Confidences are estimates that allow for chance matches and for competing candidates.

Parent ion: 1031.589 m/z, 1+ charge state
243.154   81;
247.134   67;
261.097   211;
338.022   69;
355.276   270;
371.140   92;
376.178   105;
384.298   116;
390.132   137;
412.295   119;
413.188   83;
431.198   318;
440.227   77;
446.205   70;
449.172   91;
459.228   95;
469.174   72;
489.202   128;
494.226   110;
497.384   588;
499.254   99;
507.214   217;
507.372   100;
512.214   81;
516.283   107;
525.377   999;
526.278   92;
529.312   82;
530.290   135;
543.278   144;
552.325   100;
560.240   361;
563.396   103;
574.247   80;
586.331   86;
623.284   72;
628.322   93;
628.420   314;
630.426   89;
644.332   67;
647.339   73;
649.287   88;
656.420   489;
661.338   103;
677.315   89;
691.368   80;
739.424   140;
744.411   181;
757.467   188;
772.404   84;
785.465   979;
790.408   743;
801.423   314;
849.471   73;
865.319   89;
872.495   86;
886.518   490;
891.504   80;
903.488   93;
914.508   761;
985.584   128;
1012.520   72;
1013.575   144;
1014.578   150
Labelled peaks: {"y2": 247.134, "int. ME": 261.097, "b3": 355.276, "y3": 376.178, "a4": 384.298, "int. MEE": 390.132, "b4": 412.295, "int. GIME": 431.198, "y4-H2O": 489.202, "a5": 497.384, "y4": 507.214, "b5-H2O": 507.372, "b5": 525.377, "a6": 628.420, "b6": 656.420, "y6": 677.315, "a7": 757.467, "y7-H2O": 772.404, "b7": 785.465, "y7": 790.408, "a8": 886.518, "y8": 903.488, "b8": 914.508, "parent-H2O": 1013.575, "parent-NH3": 1014.578}
Best match: KIIGIMEEV
Confidence: 99%
Not ruled out: none close
PTMs: none; Chemical formula: C46H82N10O14S; Calculated monoisotopic mass: 1030.5733 Da; Share of listed intensity explained: 66%; Cleavages seen: 8 of 8; Observed mass: 1030.582 Da

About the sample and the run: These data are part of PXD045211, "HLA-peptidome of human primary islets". Source species: Homo sapiens. Note that the peptides were measured with no protease digestion. Acquired on timsTOF SCP.